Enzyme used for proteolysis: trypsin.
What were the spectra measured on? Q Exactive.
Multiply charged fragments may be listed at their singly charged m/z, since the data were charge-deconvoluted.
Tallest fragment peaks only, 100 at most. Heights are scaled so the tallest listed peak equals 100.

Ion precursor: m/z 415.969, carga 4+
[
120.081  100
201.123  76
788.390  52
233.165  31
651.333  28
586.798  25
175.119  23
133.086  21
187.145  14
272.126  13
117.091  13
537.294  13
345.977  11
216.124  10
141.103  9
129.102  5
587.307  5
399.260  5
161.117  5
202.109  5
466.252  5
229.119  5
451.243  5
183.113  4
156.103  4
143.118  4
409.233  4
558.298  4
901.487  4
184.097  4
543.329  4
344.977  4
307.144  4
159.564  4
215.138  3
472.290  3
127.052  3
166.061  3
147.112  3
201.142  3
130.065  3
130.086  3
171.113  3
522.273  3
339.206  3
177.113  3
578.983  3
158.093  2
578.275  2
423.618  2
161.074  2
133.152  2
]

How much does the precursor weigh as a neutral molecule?
The m/z less the proton mass (1.00728), all multiplied by 4, is 1659.847 Da.

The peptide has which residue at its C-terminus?
The residue is arginine (R).

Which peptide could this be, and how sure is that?
DLFIGDVIHNAGPHR
Conf.: secure, 99%

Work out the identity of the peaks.
Imm-F: 120.08
int(IG-CO): 143.12
y1-NH3: 158.09
int(IG): 171.11
y1: 175.12
a2: 201.12
b2: 229.12
int(GDV): 272.13
y3: 409.23
y8^2: 451.24
y4: 466.25
y5: 537.29
y10^2: 558.30
y11^2: 586.80
y6: 651.33
y7: 788.39
y8: 901.49

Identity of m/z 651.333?
m/z 651.333 corresponds to y6, i.e. the last 6 residues (NAGPHR), charge 1+.

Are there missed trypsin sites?
None present.